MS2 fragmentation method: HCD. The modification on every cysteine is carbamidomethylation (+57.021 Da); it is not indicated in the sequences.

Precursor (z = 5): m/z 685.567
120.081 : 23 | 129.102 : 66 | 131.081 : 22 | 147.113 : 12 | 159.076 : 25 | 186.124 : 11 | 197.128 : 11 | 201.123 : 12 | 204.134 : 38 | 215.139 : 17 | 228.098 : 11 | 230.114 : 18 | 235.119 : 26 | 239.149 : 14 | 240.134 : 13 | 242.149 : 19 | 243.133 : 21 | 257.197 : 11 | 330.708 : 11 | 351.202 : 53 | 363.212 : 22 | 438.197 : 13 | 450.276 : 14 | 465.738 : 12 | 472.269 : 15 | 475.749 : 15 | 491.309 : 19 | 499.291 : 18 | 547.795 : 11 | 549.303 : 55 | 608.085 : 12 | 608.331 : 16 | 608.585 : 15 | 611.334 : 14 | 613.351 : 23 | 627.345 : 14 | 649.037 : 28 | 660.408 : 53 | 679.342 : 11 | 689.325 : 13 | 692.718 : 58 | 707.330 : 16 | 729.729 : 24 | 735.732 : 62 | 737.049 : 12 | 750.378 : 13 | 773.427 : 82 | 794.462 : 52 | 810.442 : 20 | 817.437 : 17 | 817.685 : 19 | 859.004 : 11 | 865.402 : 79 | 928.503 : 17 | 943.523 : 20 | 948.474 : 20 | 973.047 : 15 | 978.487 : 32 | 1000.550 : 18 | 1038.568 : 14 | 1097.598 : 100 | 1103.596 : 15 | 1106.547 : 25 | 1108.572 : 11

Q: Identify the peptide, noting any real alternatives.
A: {"ASSSFKAADLQLEMTQKPHKKPGPGEPLVFGK": "almost certain"}

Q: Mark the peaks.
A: {"120.081": "immonium F", "129.102": "y1-H2O+", "131.081": "a2+", "147.113": "y1+", "159.076": "b2+", "186.124": "y2-H2O+", "204.134": "y2+", "215.139": "int. LE-CO", "228.098": "b3-H2O+", "230.114": "int. TQ", "235.119": "int. PH", "242.149": "int. LQ", "243.133": "int. LE", "257.197": "int. KK", "330.708": "y6++", "351.202": "y3+", "363.212": "int. KPH", "438.197": "int. PGPGE", "472.269": "y9++", "491.309": "int. KPHK", "549.303": "y11++", "613.351": "y12++", "649.037": "y18+++", "660.408": "y6+", "679.342": "b7+", "692.718": "y19+++", "735.732": "y20+++", "750.378": "b8+", "773.427": "y21+++", "865.402": "b9+", "943.523": "y9+", "973.047": "y18++", "978.487": "b10+", "1000.550": "y10+", "1038.568": "y19++", "1097.598": "y11+", "1106.547": "b11+"}

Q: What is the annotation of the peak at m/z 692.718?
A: That peak, m/z 692.718, is y19+++: the last 19 residues (MTQKPHKKPGPGEPLVFGK), charge 3+.

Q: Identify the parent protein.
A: Branched-chain-amino-acid aminotransferase, mitochondrial (BCAT2, O15382), residues 28 to 59.